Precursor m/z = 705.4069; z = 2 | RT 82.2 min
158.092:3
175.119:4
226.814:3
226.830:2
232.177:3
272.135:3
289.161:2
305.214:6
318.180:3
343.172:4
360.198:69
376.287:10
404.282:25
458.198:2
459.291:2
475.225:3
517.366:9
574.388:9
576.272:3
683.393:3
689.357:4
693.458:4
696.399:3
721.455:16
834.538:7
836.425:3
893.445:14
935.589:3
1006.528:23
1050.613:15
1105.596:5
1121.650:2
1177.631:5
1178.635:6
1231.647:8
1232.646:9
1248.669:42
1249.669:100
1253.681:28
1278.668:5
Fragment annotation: 175.12 [y1 +R]; 289.16 [y3 +GG]; 360.20 [y4 +A]; 475.23 [y5 +D]; 576.27 [y6 +T]; 689.36 [y7 +I]; 836.43 [y8 +F]; 893.45 [y9 +G]; 1006.53 [y10 +L]; 404.28 [b1 +(tmtpro)-V]; 517.37 [b2 +L]; 574.39 [b3 +G]; 721.46 [b4 +F]; 834.54 [b5 +I]; 935.59 [b6 +T]; 1050.61 [b7 +D]; 1121.65 [b8 +A]; 158.09 [y1-NH3]; 272.14 [y3-NH3]; 343.17 [y4-NH3]; 458.20 [y5-NH3]; 376.29 [a1]; 693.46 [a4]; 696.40 [precursor-H2O^2]; 318.18 [internal LGF]; 305.21 [whole tag]
Best match: (tmtpro)-VLGFITDAGGR (confidence 99%)
Mods: a TMTpro tag on the N-terminus
Theoretical neutral mass: 1408.7999 Da
Share of listed intensity explained: 53%
Bond coverage: 9 of 10
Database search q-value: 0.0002
Observed mass: 1408.799 Da

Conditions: Peptides were generated by digestion with trypsin. Instrument for these spectra: Orbitrap Fusion Lumos.